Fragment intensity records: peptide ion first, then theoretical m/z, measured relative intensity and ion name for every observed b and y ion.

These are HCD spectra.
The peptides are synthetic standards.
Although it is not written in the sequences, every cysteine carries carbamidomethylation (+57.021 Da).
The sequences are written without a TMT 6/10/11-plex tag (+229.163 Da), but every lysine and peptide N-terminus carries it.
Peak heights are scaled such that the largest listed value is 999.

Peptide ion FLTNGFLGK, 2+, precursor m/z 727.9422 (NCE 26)
1) (376.276; 280) [y1]
2) (377.239; 939) [b1]
3) (433.297; 789) [y2]
4) (490.323; 969) [b2]
5) (546.381; 470) [y3]
6) (591.370; 490) [b3]
7) (693.450; 270) [y4]
8) (705.413; 519) [b4]
9) (750.471; 599) [y5]
10) (864.514; 599) [y6]
11) (909.503; 460) [b6]
12) (965.562; 999) [y7]
13) (1022.587; 470) [b7]
14) (1078.646; 679) [y8]
15) (1079.609; 330) [b8]

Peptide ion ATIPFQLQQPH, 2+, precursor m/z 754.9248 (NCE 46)
1) (156.077; 659) [y1]
2) (253.130; 220) [y2]
3) (301.207; 280) [b1]
4) (402.255; 839) [b2]
5) (515.339; 999) [b3]
6) (612.392; 50) [b4]
7) (759.460; 210) [b5]
8) (887.519; 130) [b6]
9) (1000.603; 20) [b7]

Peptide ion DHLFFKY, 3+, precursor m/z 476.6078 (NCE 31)
1) (182.081; 30) [y1]
2) (241.632; 140) [b2^2]
3) (298.174; 220) [b3^2]
4) (345.197; 110) [b1]
5) (371.708; 90) [b4^2]
6) (445.242; 10) [b5^2]
7) (482.256; 999) [b2]
8) (539.339; 390) [y2]
9) (595.340; 320) [b3]
10) (623.871; 20) [b6^2]
11) (686.407; 579) [y3]
12) (742.409; 80) [b4]
13) (833.476; 350) [y4]
14) (946.560; 20) [y5]

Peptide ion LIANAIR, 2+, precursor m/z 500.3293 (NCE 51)
1) (175.119; 999) [y1]
2) (288.203; 80) [y2]
3) (343.254; 999) [b1]
4) (359.240; 80) [y3]
5) (456.338; 829) [b2]
6) (473.283; 40) [y4]
7) (527.375; 749) [b3]
8) (544.320; 90) [y5]
9) (641.418; 609) [b4]
10) (657.404; 70) [y6]
11) (712.456; 50) [b5]

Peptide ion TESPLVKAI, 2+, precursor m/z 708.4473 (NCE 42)
1) (331.218; 549) [b1]
2) (460.260; 999) [b2]
3) (547.292; 759) [b3]
4) (560.397; 619) [y3]
5) (607.381; 380) [b7^2]
6) (642.900; 100) [b8^2]
7) (644.345; 110) [b4]
8) (659.465; 280) [y4]
9) (757.429; 649) [b5]
10) (772.549; 50) [y5]
11) (856.498; 390) [b6]
12) (869.602; 320) [y6]
13) (956.634; 150) [y7]
14) (1085.677; 70) [y8]

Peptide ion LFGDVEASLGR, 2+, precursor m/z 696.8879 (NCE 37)
1) (175.119; 500) [y1]
2) (232.140; 110) [y2]
3) (343.254; 859) [b1]
4) (345.224; 90) [y3]
5) (432.257; 100) [y4]
6) (490.323; 260) [b2]
7) (503.294; 629) [y5]
8) (547.344; 80) [b3]
9) (632.336; 110) [y6]
10) (662.371; 999) [b4]
11) (731.405; 929) [y7]
12) (761.440; 330) [b5]
13) (846.432; 70) [y8]
14) (890.482; 390) [b6]
15) (903.453; 280) [y9]
16) (961.519; 180) [b7]
17) (1048.551; 200) [b8]
18) (1050.521; 579) [y10]
19) (1161.635; 40) [b9]
20) (1218.657; 130) [b10]

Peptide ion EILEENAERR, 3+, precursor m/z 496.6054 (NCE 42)
1) (166.114; 639) [y2^2]
2) (175.119; 709) [y1]
3) (230.635; 20) [y3^2]
4) (266.154; 90) [y4^2]
5) (323.175; 370) [y5^2]
6) (331.220; 270) [y2]
7) (359.213; 849) [b1]
8) (387.696; 240) [y6^2]
9) (452.218; 50) [y7^2]
10) (460.263; 30) [y3]
11) (472.297; 999) [b2]
12) (508.760; 80) [y8^2]
13) (531.300; 40) [y4]
14) (565.302; 130) [y9^2]
15) (585.381; 440) [b3]
16) (645.343; 40) [y5]
17) (657.349; 40) [b9^2]
18) (714.424; 250) [b4]
19) (774.385; 20) [y6]
20) (843.466; 80) [b5]
21) (903.428; 20) [y7]
22) (957.509; 40) [b6]
23) (1016.512; 20) [y8]
24) (1028.546; 10) [b7]
25) (1157.589; 20) [b8]

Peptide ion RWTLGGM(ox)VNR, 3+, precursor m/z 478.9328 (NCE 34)
1) (175.119; 999) [y1]
2) (193.639; 292) [b1^2]
3) (286.679; 92) [b2^2]
4) (289.162; 215) [y2]
5) (337.203; 246) [b3^2]
6) (386.271; 123) [b1]
7) (388.230; 476) [y3]
8) (393.745; 215) [b4^2]
9) (422.256; 154) [b5^2]
10) (450.766; 661) [b6^2]
11) (524.284; 569) [b7^2]
12) (535.266; 46) [y4]
13) (573.818; 138) [b8^2]
14) (592.287; 108) [y5]
15) (630.840; 277) [b9^2]
16) (649.309; 430) [y6]
17) (673.398; 77) [b3]
18) (762.393; 61) [y7]

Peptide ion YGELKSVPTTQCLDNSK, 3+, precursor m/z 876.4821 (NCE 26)
1) (376.276; 370) [y1]
2) (393.234; 200) [b1]
3) (463.308; 350) [y2]
4) (525.323; 170) [b5^2]
5) (568.839; 799) [b6^2]
6) (577.351; 569) [y3]
7) (579.298; 200) [b3]
8) (618.374; 999) [b7^2]
9) (692.382; 490) [b4]
10) (696.853; 50) [y10^2]
11) (717.424; 180) [b9^2]
12) (767.948; 140) [b10^2]
13) (805.462; 300) [y5]
14) (831.977; 160) [b11^2]
15) (911.992; 80) [b12^2]
16) (965.492; 350) [y6]
17) (968.534; 80) [y13^2]
18) (1026.048; 220) [b14^2]
19) (1049.640; 150) [b5]
20) (1083.069; 60) [b15^2]
21) (1093.551; 130) [y7]
22) (1118.106; 80) [y16^2]
23) (1136.672; 230) [b6]
24) (1194.599; 140) [y8]
25) (1392.699; 719) [y10]
26) (1578.799; 110) [y12]